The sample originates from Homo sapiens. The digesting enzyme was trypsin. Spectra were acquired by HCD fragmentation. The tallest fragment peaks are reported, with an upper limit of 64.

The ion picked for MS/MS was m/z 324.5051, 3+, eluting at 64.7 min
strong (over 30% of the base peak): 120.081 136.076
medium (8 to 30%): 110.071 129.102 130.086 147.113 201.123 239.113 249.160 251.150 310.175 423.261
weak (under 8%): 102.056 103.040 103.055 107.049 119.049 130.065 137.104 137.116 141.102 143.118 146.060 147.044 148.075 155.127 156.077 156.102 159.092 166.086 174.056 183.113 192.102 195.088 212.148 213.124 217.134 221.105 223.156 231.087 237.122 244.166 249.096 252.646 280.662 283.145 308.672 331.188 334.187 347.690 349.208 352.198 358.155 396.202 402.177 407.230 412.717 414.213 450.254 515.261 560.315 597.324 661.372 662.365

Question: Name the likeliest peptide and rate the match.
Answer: FYTHLYK
Estimated probability: 99%

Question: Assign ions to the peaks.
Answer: 147.113 (y1), 310.175 (y2), 423.261 (y3), 560.315 (y4), 280.662 (y4^2+), 661.372 (y5), 331.188 (y5^2+), 412.717 (y6^2+), 129.102 (y1-18), 130.086 (y1-17), 283.145 (a2), 221.105 (internal TH-18), 223.156 (internal HL-28), 239.113 (internal TH), 251.150 (internal HL), 334.187 (internal THL-18), 352.198 (internal THL), 402.177 (internal YTH), 414.213 (internal HLY), 515.261 (internal YTHL), 110.071 (imm H), 120.081 (imm F), 136.076 (imm Y)

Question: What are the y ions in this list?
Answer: y1, y2, y3, y4, y5 and y6.

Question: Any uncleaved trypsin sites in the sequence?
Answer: None present.

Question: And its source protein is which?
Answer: Nucleolar complex protein 3 homolog (NOC3L, Q8WTT2), residues 580 to 586.